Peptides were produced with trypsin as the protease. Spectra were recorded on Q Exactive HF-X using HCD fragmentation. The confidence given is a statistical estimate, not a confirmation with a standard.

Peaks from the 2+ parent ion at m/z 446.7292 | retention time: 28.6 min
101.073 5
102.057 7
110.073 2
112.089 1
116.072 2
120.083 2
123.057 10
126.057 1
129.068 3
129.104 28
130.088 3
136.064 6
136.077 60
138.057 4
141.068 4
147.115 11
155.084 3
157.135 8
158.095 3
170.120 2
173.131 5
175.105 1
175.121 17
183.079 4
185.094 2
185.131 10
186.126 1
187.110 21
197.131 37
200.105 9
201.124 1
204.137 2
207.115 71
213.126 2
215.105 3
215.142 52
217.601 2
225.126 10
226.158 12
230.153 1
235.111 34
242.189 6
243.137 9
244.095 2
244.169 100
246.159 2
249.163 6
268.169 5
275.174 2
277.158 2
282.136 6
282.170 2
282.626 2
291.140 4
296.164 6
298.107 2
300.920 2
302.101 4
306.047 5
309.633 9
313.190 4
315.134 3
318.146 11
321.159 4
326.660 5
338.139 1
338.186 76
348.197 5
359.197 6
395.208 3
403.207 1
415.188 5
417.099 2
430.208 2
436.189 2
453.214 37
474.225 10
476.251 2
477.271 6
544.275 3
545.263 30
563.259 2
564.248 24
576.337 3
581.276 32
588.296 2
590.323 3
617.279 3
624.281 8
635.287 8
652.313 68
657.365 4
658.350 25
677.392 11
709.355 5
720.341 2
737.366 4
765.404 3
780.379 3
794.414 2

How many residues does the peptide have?
8 residues long.

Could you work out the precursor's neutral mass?
It comes to 891.444 Da, via (m/z − 1.00728) × 2.

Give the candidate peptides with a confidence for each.
AYIAN[+0.9840]DPK
Reliability: 0.99
Close rivals: none found

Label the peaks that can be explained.
ion	m/z
y1-H2O	129.104
y1-NH3	130.088
imm. Y	136.077
y1	147.115
a2	207.115
y2-H2O	226.158
b2	235.111
y2	244.169
internal AN[+0.9840]D	302.101
b3	348.197
y3	359.197
internal IAN[+0.9840]D	415.188
y4	474.225
y5	545.263
y6	658.350